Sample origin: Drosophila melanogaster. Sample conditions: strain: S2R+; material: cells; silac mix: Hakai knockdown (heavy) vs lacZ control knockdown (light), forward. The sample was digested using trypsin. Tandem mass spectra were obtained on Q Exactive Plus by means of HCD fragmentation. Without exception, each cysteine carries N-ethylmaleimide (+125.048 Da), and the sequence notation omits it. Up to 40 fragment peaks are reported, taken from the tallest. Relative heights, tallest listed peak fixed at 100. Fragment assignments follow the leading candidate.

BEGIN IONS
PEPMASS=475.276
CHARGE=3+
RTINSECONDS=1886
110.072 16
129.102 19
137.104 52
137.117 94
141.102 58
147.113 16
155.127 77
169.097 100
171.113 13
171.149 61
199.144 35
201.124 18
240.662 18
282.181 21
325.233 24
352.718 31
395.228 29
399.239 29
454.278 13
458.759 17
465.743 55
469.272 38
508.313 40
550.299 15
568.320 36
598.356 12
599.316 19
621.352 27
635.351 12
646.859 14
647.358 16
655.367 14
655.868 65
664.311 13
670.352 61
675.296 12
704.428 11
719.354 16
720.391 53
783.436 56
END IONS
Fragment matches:
* 155.127 = y1 +K(+8.01)
* 325.233 = y3 +GI
* 454.278 = y4 +E
* 568.320 = y5 +N
* 704.428 = y6 +K(+8.01)
* 352.718 = y6++
* 458.759 = y8++ +PD
* 598.356 = y10++ +R(+10.01)I
* 399.239 = y10+++
* 655.868 = y11++ +D
* 395.228 = b3 +LDR(+10.01)
* 508.313 = b4 +I
* 720.391 = b6 +PD
* 550.299 = b9++ +K(+8.01)NE
* 635.351 = b11++ +GI
* 137.117 = y1-H2O
* 646.859 = y11-H2O++
* 647.358 = y11-NH3++
* 201.124 = a2
* 469.272 = p-H2O+++
Peptide call: LDR(+10.01)IPDK(+8.01)NEGIK(+8.01) 0.99
Molecular formula: C42[13C]18H104N10[15N]8O20; Bond coverage: 9 of 11; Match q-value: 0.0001; Species: Drosophila melanogaster; Neutral mass: 1422.806 Da